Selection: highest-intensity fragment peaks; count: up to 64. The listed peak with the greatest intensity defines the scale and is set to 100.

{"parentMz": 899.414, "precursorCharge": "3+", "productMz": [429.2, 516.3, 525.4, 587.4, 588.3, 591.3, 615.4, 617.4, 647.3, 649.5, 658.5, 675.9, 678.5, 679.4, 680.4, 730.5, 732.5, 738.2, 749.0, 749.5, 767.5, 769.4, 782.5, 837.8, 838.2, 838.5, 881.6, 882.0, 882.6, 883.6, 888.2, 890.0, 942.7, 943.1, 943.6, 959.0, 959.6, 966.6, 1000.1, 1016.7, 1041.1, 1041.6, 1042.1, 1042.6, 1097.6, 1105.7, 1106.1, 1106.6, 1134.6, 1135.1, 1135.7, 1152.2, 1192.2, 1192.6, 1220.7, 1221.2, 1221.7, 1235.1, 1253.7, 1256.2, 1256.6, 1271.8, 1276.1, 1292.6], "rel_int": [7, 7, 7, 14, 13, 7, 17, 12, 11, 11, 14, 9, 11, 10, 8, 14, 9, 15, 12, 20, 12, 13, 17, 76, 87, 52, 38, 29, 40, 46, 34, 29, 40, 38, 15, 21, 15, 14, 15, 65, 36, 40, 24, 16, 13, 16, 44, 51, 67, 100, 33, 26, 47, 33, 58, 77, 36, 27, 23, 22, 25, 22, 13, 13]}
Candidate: NAAGDGPDN[Deamidated]GSSDLILEVMHQIGDNR (likely, 70%); NAAGDGPDNGSSDLILEVMHQIGDN[Deamidated]R (long shot, 10%); NAAGDGPDNGSSDLILEVMHQ[Deamidated]IGDNR (long shot, 10%)
Too few site-determining ions to place the modification firmly.
Precursor neutral mass: 2695.220 Da
Fragment ions for the leading candidate: b5 429.2; y13 2+ 769.4; y24 3+ 837.8; y17 2+ 942.7; y18 2+ 1000.1; y20 2+ 1106.1; y21 2+ 1134.6; y22 2+ 1192.2; y23 2+ 1220.7; y24 2+ 1256.2

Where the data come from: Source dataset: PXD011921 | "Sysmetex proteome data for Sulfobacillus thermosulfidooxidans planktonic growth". Species sampled: Sulfobacillus thermosulfidooxidans. Recorded for this sample: strain: DSM 9293; genome: GCF_900176145.1; material: planktonic cells. The digesting enzyme was trypsin. Note that the instrument was LTQ Orbitrap Elite. The fragment scans are low resolution (about ±0.5 m/z).